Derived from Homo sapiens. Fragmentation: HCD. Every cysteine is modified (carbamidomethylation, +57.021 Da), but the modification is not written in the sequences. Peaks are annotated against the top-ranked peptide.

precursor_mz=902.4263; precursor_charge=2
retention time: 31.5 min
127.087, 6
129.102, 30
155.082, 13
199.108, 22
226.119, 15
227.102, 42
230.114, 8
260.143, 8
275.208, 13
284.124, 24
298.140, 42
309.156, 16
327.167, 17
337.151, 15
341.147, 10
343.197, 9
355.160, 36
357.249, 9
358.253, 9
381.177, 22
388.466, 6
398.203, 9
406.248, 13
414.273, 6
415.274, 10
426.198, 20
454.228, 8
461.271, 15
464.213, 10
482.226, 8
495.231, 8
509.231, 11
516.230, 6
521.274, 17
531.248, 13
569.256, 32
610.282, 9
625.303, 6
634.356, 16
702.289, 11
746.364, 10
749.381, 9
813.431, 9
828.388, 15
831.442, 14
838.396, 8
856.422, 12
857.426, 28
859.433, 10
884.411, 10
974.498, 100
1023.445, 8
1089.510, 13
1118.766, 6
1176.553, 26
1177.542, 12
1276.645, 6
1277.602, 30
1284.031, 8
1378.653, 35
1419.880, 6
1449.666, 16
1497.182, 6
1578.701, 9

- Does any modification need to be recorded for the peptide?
  No, there is none to report.

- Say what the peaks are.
  275.21 y2, 406.25 y3, 521.27 y4, 634.36 y5, 749.38 y6, 974.50 y8, 1089.51 y9, 1176.55 y10, 1277.60 y11, 1378.65 y12, 1449.67 y13, 838.40 y15++, 226.12 b3, 355.16 b4, 426.20 b5, 129.10 y1-H2O, 859.43 y7-H2O, 337.15 b4-H2O, 509.23 b6-H2O, 610.28 b7-H2O, 327.17 a4, 398.20 a5, 127.09 internal GP-CO, 155.08 internal GP, 199.11 internal PE-CO, 227.10 internal PE, 260.14 internal MK, 284.12 internal GPE, 298.14 internal PEA, 341.15 internal DPQ, 454.23 internal PQDL, 569.26 internal PQDLD

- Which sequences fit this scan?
  AGPEATTSDPQDLDMKK - near certain

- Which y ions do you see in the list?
  y2, y3, y4, y5, y6, y8, y9, y10, y11, y12, y13 and y15.

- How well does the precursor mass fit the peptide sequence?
  That is an error of +1.3 ppm, since the calculated m/z is 902.4251.